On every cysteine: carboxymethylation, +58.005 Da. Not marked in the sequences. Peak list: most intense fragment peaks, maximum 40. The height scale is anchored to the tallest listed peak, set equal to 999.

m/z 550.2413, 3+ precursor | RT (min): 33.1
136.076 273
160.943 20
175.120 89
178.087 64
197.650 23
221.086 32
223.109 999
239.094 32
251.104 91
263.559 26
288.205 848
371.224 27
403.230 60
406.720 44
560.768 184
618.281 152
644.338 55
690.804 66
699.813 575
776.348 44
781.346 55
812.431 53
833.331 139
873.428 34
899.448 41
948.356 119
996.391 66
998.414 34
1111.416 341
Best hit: SYYDTSREEN(+0.98)DIR
Conf.: good
Calculated monoisotopic mass: 1647.7013 Da
Precursor mass error: +0.5 ppm
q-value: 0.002
Observed mass: 1647.702 Da
Ion assignments:
* 175.12 = y1+
* 288.21 = y2+
* 403.23 = y3+
* 776.35 = y6+
* 560.77 = y9++
* 618.28 = y10++
* 699.81 = y11++
* 781.35 = y12++
* 251.10 = b2+
* 690.80 = y11-H2O++
* 223.11 = a2+
* 136.08 = immonium Y

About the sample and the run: This one is from Mytilus edulis. The proteins had been digested by trypsin. Which instrument? Orbitrap Fusion.